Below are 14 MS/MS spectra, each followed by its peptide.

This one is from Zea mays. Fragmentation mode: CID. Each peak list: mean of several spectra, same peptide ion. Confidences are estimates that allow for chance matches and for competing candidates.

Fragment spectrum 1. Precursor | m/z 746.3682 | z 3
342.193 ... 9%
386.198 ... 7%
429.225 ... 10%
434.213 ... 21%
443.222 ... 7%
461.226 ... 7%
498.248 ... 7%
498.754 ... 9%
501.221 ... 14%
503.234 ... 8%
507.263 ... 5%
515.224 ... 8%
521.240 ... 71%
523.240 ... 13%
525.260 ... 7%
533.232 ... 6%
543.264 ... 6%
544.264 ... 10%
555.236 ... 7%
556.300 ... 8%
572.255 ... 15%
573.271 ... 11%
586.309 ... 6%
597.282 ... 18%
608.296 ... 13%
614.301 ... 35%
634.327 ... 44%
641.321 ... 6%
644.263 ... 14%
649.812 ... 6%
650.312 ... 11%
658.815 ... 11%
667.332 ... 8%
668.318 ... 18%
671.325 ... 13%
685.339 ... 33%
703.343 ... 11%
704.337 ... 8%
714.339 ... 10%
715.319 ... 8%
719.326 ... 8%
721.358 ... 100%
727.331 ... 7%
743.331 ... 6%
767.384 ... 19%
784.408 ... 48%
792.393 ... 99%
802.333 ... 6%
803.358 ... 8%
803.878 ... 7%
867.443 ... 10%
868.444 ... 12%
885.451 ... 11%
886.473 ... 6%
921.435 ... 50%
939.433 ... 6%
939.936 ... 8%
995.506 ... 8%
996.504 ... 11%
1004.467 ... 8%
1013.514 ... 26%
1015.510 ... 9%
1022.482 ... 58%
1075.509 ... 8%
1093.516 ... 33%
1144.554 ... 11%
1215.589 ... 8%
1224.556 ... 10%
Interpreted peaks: 434.213 -> y3 +C[+57.0215]VR, 521.240 -> y4 +S, 634.327 -> y5 +L, 721.358 -> y6 +S, 792.393 -> y7 +A, 921.435 -> y8 +E, 461.226 -> y8++, 1022.482 -> y9 +T, 1093.516 -> y10 +A, 1224.556 -> y11 +M, 727.331 -> y13++ +TQ, 342.193 -> b3 +LDI, 429.225 -> b4 +S, 543.264 -> b5 +N, 614.301 -> b6 +A, 685.339 -> b7 +A, 784.408 -> b8 +V, 885.451 -> b9 +T, 1013.514 -> b10 +Q, 1144.554 -> b11 +M, 1215.589 -> b12 +A, 503.234 -> y4-H2O, 703.343 -> y6-H2O, 704.337 -> y6-NH3, 1004.467 -> y9-H2O, 1075.509 -> y10-H2O, 803.878 -> y15-NH3++, 939.433 -> y18-H2O++, 939.936 -> y18-NH3++, 525.260 -> b5-H2O, 597.282 -> b6-NH3, 667.332 -> b7-H2O, 668.318 -> b7-NH3, 767.384 -> b8-NH3, 867.443 -> b9-H2O, 995.506 -> b10-H2O, 586.309 -> a6, 386.198 -> internal ISNA
Likeliest peptide: LDISNAAVTQMATEASLSC[+57.0215]VR (firm)

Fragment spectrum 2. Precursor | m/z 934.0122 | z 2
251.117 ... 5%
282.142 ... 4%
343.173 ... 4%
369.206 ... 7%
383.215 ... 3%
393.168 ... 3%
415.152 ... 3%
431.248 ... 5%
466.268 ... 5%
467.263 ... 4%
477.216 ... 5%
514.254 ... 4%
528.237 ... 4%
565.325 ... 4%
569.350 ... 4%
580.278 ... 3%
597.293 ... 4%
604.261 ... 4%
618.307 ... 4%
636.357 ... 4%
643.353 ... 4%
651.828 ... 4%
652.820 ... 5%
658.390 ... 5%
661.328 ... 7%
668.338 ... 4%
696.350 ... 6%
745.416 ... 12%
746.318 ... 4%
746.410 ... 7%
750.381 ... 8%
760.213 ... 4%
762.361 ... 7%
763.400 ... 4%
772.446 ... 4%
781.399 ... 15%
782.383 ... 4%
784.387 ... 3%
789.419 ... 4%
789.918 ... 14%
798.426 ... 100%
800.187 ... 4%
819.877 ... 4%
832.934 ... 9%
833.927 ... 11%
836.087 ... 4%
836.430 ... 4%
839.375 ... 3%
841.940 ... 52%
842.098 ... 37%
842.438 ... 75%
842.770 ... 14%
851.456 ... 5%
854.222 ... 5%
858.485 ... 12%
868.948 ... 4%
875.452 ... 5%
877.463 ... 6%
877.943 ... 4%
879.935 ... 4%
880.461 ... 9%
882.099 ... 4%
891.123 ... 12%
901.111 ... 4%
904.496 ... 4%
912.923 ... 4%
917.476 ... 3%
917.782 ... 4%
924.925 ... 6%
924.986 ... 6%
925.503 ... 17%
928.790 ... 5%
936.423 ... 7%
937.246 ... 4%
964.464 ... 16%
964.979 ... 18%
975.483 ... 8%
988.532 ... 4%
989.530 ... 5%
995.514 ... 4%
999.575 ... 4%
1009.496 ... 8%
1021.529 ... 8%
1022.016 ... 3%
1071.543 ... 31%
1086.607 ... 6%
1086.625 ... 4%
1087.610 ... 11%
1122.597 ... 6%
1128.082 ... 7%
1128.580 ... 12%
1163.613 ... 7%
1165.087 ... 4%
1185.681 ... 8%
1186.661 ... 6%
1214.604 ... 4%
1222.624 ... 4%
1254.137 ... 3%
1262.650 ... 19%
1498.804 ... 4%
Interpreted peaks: 431.248 -> y4, 658.390 -> y6 +NL, 745.416 -> y7 +S, 858.485 -> y8 +I, 1086.607 -> y10 +VE, 1185.681 -> y11 +V, 1498.804 -> y14 +PDT, 798.426 -> y15++ +P, 841.940 -> y16++ +S, 877.463 -> y17++ +A, 369.206 -> b4, 466.268 -> b5 +P, 781.399 -> b8 +DTV, 880.461 -> b9 +V, 1009.496 -> b10 +E, 1122.597 -> b11 +I, 789.419 -> y15-H2O++, 789.918 -> y15-NH3++, 832.934 -> y16-H2O++, 868.948 -> y17-NH3++, 763.400 -> b8-H2O, 924.986 -> p-H2O++, 925.503 -> p-NH3++, 282.142 -> internal SPP, 746.410 -> y7 13C, 842.438 -> y16++ 13C
Likeliest peptide: IASPPDTVVEISNLNLGK (firm)

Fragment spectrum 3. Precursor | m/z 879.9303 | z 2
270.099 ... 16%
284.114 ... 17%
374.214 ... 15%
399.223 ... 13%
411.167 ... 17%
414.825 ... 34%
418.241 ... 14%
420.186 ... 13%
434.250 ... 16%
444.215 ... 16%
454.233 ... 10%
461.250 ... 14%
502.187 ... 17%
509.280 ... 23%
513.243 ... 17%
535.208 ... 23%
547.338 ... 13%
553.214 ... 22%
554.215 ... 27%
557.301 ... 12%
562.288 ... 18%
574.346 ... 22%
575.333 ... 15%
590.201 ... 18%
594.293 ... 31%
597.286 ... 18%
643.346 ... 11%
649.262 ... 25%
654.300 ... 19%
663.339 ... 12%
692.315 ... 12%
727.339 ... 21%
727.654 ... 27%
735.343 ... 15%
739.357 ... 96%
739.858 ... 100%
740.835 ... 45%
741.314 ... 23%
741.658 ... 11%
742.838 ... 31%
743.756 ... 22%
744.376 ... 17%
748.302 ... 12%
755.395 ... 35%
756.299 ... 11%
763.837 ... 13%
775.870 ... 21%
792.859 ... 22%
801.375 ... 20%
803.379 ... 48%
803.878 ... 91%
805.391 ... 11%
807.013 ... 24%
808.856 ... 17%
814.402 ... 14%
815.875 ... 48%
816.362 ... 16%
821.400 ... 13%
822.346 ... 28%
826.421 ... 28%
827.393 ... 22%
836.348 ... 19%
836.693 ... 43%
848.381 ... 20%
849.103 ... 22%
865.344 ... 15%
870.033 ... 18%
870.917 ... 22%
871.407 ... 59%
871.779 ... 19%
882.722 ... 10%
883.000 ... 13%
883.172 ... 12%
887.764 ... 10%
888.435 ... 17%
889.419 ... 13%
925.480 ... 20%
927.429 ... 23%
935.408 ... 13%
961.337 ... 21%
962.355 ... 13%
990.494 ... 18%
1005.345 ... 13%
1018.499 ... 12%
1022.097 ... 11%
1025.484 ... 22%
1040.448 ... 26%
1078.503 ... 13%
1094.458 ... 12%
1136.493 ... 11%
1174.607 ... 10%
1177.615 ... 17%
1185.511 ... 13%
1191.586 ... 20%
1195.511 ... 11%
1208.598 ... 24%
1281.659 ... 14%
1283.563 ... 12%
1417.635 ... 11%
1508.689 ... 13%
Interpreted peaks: 374.214 -> y3 +QAR, 594.293 -> y5 +GY, 888.435 -> y7 +FF, 1025.484 -> y8 +H, 513.243 -> y8++, 1185.511 -> y9 +C[+57.0215], 815.875 -> y13++, 461.250 -> b4, 574.346 -> b5 +I, 871.407 -> b7 +C[+57.0215]H, 1018.499 -> b8 +F, 792.859 -> b13++, 444.215 -> b4-NH3, 557.301 -> b5-NH3, 990.494 -> a8, 870.917 -> p-H2O++
Likeliest peptide: KFNAIC[+57.0215]HFFGYQAR (firm)

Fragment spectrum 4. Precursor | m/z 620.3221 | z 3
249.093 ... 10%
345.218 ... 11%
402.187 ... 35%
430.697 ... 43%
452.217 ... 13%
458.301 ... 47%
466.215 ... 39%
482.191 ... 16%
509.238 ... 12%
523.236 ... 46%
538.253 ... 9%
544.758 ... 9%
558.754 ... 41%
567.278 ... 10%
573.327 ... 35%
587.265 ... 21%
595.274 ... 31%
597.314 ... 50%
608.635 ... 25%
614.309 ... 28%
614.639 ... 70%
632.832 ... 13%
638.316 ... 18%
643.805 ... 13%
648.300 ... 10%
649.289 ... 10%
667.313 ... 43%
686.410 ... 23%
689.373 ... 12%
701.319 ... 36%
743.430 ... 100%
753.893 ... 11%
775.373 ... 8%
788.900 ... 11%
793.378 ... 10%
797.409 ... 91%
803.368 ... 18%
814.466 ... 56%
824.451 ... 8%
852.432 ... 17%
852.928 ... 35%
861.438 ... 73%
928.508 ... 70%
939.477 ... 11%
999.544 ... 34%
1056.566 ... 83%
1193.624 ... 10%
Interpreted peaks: 345.218 -> y3 +AVR, 458.301 -> y4 +I, 573.327 -> y5 +D, 686.410 -> y6 +L, 743.430 -> y7 +G, 814.466 -> y8 +A, 928.508 -> y9 +N, 999.544 -> y10 +A, 1056.566 -> y11 +G, 1193.624 -> y12 +H, 597.314 -> y12++, 632.832 -> y13++ +A, 689.373 -> y14++ +L, 753.893 -> y15++ +E, 797.409 -> y16++ +S, 861.438 -> y17++ +Q, 482.191 -> b4, 595.274 -> b5 +L, 803.368 -> b7 +AH, 402.187 -> b7++, 430.697 -> b8++ +G, 466.215 -> b9++ +A, 523.236 -> b10++ +N, 558.754 -> b11++ +A, 587.265 -> b12++ +G, 643.805 -> b13++ +L, 701.319 -> b14++ +D, 793.378 -> b16++ +IA, 788.900 -> y16-NH3++, 852.432 -> y17-H2O++, 852.928 -> y17-NH3++, 249.093 -> b2-NH3, 648.300 -> b6-H2O, 649.289 -> b6-NH3, 567.278 -> a5, 775.373 -> a7, 614.309 -> p-H2O+++, 614.639 -> p-NH3+++
Likeliest peptide: HQSELAHGANAGLDIAVR (firm)

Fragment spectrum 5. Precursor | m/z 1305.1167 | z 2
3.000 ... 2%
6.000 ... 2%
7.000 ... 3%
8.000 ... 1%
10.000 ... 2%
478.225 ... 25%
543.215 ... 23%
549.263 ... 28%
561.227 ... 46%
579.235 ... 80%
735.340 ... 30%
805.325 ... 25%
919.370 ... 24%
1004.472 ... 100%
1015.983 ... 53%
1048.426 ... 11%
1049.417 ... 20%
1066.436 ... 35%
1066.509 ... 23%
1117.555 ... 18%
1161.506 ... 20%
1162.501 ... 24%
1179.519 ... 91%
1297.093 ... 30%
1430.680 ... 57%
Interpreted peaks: 478.225 -> y4, 549.263 -> y5 +A, 735.340 -> y6 +W, 1004.472 -> y9 +PAT, 1117.555 -> y10 +I, 1430.680 -> y13 +PTD, 1015.983 -> y18++, 1066.509 -> y19++ +T, 579.235 -> b6, 805.325 -> b8 +PE, 919.370 -> b9 +N, 1066.436 -> b10 +F, 1179.519 -> b11 +L, 561.227 -> b6-H2O, 1048.426 -> b10-H2O, 1049.417 -> b10-NH3, 1161.506 -> b11-H2O, 1162.501 -> b11-NH3
Likeliest peptide: GTSTMTPENFLPTDIPATWAAMEK (good)

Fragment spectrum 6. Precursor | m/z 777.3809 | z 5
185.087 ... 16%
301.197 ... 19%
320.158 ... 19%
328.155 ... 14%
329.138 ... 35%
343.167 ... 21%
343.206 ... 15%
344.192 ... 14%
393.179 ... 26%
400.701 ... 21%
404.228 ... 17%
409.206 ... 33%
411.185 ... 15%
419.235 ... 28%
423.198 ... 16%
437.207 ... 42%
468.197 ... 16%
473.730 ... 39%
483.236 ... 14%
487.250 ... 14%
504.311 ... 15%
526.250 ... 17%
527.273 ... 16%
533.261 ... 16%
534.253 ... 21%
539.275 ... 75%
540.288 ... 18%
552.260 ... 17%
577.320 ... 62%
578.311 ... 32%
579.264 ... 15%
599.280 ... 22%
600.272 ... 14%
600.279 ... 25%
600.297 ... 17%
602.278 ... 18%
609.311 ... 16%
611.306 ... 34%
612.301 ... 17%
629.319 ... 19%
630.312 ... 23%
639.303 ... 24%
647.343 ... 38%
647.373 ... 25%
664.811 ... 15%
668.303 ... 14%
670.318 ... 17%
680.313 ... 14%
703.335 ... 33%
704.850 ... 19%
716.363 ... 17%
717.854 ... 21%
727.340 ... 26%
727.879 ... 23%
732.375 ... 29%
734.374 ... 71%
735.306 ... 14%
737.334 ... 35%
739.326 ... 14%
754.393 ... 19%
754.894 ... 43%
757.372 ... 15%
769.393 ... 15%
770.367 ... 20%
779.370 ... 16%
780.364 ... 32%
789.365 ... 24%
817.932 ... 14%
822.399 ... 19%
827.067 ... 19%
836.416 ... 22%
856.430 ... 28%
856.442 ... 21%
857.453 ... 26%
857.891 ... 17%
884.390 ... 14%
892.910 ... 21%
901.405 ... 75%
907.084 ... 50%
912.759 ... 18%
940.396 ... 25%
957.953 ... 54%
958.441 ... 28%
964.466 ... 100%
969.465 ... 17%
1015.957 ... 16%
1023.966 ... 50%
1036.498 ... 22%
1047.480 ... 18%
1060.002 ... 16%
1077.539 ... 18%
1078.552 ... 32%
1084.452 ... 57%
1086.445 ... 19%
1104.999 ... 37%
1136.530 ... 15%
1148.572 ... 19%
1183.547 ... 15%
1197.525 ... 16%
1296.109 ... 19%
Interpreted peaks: 343.206 -> y3 +PAR, 577.320 -> y5 +PH, 779.370 -> y7 +SD, 600.279 -> y11++, 857.891 -> y15++, 901.405 -> y16++ +S, 957.953 -> y17++ +L, 1104.999 -> y19++ +YM, 437.207 -> b4, 534.253 -> b5 +P, 647.343 -> b6 +I, 734.374 -> b7 +S, 964.466 -> b9 +TE, 1077.539 -> b10 +L, 539.275 -> b10++, 1148.572 -> b11 +A, 703.335 -> b13++ +QE, 717.854 -> y13-H2O++, 892.910 -> y16-NH3++, 629.319 -> b6-H2O, 716.363 -> b7-H2O, 409.206 -> b8-H2O++, 473.730 -> b9-H2O++, 630.312 -> b12-NH3++, 320.158 -> internal GVY, 329.138 -> internal AQE, 958.441 -> y17++ 13C
Likeliest peptide: HDALPISTELAQELGVYMLSFDRPGYAESDPHPAR (good)

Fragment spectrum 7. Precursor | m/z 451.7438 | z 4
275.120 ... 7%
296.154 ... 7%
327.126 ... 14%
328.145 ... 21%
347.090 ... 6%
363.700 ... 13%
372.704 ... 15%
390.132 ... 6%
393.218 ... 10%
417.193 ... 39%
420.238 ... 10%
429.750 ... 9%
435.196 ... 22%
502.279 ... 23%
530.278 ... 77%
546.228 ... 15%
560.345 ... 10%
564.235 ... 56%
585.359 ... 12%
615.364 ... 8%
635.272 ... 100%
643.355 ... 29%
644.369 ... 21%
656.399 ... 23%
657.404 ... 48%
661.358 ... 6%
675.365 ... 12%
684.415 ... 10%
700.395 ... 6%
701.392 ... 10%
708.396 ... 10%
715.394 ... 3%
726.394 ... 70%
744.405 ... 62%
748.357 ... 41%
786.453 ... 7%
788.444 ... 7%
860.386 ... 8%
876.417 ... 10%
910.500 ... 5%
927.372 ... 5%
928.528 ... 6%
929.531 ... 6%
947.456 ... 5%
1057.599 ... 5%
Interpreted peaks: 435.196 -> y4, 564.235 -> y5 +E, 635.272 -> y6 +A, 748.357 -> y7 +I, 876.417 -> y8 +Q, 947.456 -> y9 +A, 275.120 -> b2 +HH, 417.193 -> b4 +AA, 530.278 -> b5 +L, 643.355 -> b6 +I, 744.405 -> b7 +T, 372.704 -> b7++, 928.528 -> b9 +LA, 546.228 -> y5-H2O, 328.145 -> b3-H2O, 726.394 -> b7-H2O, 363.700 -> b7-H2O++, 420.238 -> b8-H2O++, 910.500 -> b9-H2O, 502.279 -> a5, 615.364 -> a6, 393.218 -> internal HAAL, 644.369 -> b6 13C, 929.531 -> b9 13C
Likeliest peptide: HHAALITLAQIAEGC[+57.0215]AK (firm)

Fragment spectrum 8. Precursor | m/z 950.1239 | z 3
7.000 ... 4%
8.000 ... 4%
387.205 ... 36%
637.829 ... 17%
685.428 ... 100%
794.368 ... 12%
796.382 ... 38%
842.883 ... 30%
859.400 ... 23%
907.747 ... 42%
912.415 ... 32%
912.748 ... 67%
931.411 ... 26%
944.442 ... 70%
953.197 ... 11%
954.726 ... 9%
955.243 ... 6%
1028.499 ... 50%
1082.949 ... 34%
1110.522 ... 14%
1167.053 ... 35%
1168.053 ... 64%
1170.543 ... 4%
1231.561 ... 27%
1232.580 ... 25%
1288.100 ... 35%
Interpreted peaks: 685.428 -> y6, 637.829 -> y11++, 796.382 -> y14++ +EST, 1028.499 -> y18++, 1167.053 -> y21++ +GGY, 1231.561 -> y22++ +E, 1288.100 -> y23++ +L, 387.205 -> b3 +IC[+57.0215]L, 912.415 -> b8-H2O, 944.442 -> p-NH3+++
Likeliest peptide: IC[+57.0215]LEGGYHVLDESTHYSSDLRPTAK (good)

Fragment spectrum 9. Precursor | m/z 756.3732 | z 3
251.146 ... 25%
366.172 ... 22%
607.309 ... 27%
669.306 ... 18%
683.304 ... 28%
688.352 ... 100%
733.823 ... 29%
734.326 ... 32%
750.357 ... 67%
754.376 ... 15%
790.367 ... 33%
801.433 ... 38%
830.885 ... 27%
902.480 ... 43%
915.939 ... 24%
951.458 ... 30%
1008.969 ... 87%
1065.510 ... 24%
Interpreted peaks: 688.352 -> y6, 801.433 -> y7 +L, 902.480 -> y8 +T, 830.885 -> y16++, 915.939 -> y18++ +GI, 951.458 -> y19++ +A, 1008.969 -> y20++ +N[+0.9840], 1065.510 -> y21++ +L, 251.146 -> b2 +HL, 366.172 -> b3 +N[+0.9840], 607.309 -> b6 +AGI, 754.376 -> b7 +F, 683.304 -> b14++, 733.823 -> b15++ +T, 790.367 -> b16++ +L, 750.357 -> p-H2O+++, 734.326 -> b15++ 13C
Likeliest peptide: HLN[+0.9840]AGIFGTGSDGHTLPSEVTR (good)

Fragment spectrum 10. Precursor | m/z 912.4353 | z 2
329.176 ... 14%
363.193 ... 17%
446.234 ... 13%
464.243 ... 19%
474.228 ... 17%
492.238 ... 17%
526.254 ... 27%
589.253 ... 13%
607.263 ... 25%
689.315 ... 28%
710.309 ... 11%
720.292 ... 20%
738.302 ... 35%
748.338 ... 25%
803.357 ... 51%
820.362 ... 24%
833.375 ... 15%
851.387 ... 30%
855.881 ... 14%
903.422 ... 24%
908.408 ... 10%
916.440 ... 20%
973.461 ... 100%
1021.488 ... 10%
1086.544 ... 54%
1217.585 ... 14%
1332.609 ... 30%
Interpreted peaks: 363.193 -> y3 +TSR, 526.254 -> y4 +Y, 689.315 -> y5 +Y, 803.357 -> y6 +N, 916.440 -> y7 +L, 973.461 -> y8 +G, 1086.544 -> y9 +L, 1217.585 -> y10 +M, 1332.609 -> y11 +N[+0.9840], 748.338 -> y12++ +Y, 820.362 -> y14++ +GS, 855.881 -> y15++ +A, 329.176 -> b4, 492.238 -> b5 +Y, 607.263 -> b6 +N[+0.9840], 738.302 -> b7 +M, 851.387 -> b8 +L, 908.408 -> b9 +G, 1021.488 -> b10 +L, 474.228 -> b5-H2O, 589.253 -> b6-H2O, 720.292 -> b7-H2O, 833.375 -> b8-H2O, 464.243 -> a5, 710.309 -> a7, 903.422 -> p-H2O++
Likeliest peptide: LAGSYN[+0.9840]MLGLNYYTSR (firm)

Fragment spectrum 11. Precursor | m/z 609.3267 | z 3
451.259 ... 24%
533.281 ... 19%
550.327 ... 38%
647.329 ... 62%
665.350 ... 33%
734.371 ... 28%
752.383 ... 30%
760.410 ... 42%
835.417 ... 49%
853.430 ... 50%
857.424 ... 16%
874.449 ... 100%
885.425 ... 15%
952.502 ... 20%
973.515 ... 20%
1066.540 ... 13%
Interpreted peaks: 533.281 -> y5, 647.329 -> y6 +N, 760.410 -> y7 +L, 874.449 -> y8 +N, 973.515 -> y9 +V, 451.259 -> b4, 550.327 -> b5 +V, 665.350 -> b6 +N[+0.9840], 752.383 -> b7 +S, 853.430 -> b8 +T, 952.502 -> b9 +V, 1066.540 -> b10 +N, 857.424 -> y8-NH3, 734.371 -> b7-H2O, 835.417 -> b8-H2O
Likeliest peptide: HISLVN[+0.9840]STVNLNIEGSK (firm)

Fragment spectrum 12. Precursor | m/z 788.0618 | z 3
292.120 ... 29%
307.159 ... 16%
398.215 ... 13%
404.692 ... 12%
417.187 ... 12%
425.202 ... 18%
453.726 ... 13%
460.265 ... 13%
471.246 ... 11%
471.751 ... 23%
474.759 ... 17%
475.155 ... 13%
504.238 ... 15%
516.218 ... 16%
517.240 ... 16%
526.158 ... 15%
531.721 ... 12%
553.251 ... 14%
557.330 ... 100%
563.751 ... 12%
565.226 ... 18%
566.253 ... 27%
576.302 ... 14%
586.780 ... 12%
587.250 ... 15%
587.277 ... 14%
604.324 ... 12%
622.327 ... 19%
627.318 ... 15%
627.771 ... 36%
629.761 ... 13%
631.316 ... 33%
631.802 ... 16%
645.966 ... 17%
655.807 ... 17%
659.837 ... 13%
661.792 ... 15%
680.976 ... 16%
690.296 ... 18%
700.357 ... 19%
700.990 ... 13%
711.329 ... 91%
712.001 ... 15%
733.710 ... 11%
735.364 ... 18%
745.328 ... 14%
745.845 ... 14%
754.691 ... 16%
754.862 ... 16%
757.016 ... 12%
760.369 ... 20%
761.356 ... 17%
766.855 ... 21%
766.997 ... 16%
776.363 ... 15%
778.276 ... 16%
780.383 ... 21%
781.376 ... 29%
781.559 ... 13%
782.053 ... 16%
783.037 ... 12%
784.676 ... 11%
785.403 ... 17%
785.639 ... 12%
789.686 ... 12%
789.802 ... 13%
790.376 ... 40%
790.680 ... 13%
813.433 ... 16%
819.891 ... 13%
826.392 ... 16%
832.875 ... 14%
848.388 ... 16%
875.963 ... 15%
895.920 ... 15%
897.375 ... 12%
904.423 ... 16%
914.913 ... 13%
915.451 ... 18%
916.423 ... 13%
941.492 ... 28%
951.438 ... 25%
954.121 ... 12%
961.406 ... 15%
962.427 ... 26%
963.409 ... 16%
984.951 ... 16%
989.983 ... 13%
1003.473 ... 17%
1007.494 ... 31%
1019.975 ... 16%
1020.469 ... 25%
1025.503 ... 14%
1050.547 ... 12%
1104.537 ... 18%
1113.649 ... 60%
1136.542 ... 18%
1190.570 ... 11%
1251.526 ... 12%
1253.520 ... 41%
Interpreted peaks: 425.202 -> y3 +DYK, 553.251 -> y4 +Q, 780.383 -> y6 +QV, 1007.494 -> y8 +NL, 504.238 -> y8++, 1136.542 -> y9 +E, 711.329 -> y12++ +PGM, 700.357 -> b9, 813.433 -> b10 +L, 941.492 -> b11 +Q, 766.855 -> y13-NH3++, 782.053 -> p-H2O+++
Likeliest peptide: GVSAAAVGSLQPGMENLQVQDYK (good)

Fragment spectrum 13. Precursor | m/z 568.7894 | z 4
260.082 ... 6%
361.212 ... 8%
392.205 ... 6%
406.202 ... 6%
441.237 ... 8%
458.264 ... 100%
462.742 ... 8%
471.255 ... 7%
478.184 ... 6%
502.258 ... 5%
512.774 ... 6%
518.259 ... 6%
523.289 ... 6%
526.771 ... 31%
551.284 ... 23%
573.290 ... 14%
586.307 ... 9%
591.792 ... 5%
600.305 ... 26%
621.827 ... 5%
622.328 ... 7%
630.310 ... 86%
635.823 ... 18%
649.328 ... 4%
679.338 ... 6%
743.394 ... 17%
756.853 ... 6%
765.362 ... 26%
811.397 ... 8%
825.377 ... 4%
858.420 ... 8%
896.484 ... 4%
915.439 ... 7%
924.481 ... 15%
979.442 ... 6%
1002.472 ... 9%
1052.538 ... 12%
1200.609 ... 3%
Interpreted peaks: 361.212 -> y3 +SVR, 458.264 -> y4 +P, 573.290 -> y5 +D, 630.310 -> y6 +G, 743.394 -> y7 +I, 858.420 -> y8 +D, 915.439 -> y9 +G, 1002.472 -> y10 +S, 551.284 -> b5, 811.397 -> b7 +PY, 406.202 -> b7++, 924.481 -> b8 +L, 462.742 -> b8++, 1052.538 -> b9 +Q, 526.771 -> b9++, 600.305 -> b10++ +F, 635.823 -> b11++ +A, 679.338 -> b12++ +S, 765.362 -> b14++ +GD, 441.237 -> y4-NH3, 518.259 -> b9-NH3++, 591.792 -> b10-NH3++, 756.853 -> b14-NH3++, 523.289 -> a5, 896.484 -> a8, 260.082 -> internal SGD, 502.258 -> internal PYLQ, 649.328 -> internal PYLQF
Likeliest peptide: KVEGHPYLQFASGDIGDPSVR (firm)

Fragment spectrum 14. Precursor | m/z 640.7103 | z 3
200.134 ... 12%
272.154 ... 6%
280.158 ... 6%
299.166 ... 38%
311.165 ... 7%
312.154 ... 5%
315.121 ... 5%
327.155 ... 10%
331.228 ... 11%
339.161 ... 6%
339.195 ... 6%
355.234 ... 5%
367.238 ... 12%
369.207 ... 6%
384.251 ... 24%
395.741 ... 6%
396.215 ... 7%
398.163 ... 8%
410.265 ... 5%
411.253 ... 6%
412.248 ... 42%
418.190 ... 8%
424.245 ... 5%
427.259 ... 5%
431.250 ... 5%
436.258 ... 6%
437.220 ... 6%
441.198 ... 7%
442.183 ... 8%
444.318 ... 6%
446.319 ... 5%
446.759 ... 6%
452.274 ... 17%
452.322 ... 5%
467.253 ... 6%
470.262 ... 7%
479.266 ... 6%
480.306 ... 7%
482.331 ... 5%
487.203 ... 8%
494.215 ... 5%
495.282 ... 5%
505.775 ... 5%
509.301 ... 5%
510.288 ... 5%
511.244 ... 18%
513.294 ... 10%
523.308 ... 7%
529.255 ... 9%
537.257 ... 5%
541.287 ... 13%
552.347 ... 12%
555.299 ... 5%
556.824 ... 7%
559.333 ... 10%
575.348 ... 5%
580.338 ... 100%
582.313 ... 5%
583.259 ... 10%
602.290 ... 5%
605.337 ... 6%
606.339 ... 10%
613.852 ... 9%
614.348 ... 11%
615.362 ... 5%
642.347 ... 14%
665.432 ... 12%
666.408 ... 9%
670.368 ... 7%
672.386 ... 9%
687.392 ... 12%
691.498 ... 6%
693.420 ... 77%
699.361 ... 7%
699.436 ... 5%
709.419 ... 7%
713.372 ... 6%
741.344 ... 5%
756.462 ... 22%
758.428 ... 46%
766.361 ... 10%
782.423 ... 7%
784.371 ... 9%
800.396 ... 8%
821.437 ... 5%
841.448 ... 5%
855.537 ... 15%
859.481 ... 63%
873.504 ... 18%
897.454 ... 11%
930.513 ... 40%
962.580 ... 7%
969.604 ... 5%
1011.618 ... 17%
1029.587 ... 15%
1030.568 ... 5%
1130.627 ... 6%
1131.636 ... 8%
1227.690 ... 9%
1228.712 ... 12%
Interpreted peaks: 331.228 -> y3 +IAK, 444.318 -> y4 +L, 559.333 -> y5 +D, 687.392 -> y6 +Q, 758.428 -> y7 +A, 859.481 -> y8 +T, 930.513 -> y9 +A, 1029.587 -> y10 +V, 1130.627 -> y11 +T, 1227.690 -> y12 +P, 614.348 -> y12++, 299.166 -> b3 +K[+42.0106]GA, 412.248 -> b4 +I, 509.301 -> b5 +P, 580.338 -> b6 +A, 693.420 -> b7 +L, 395.741 -> b8++ +P, 670.368 -> y6-NH3, 841.448 -> y8-H2O, 556.824 -> y11-H2O++, 605.337 -> y12-H2O++, 873.504 -> b9-H2O, 672.386 -> b14-H2O++, 200.134 -> a2, 384.251 -> a4, 552.347 -> a6, 665.432 -> a7, 272.154 -> internal TVA, 315.121 -> internal AQD, 339.195 -> internal GAIP, 369.207 -> internal PTVA, 411.253 -> internal LPTV, 470.262 -> internal QDLI, 541.287 -> internal PTVATA, 1228.712 -> y12 13C
Likeliest peptide: K[+42.0106]GAIPALPTVATAQDLIAK (good); else [+42.0106]-KGAIPALPTVATAQDLIAK (speculative)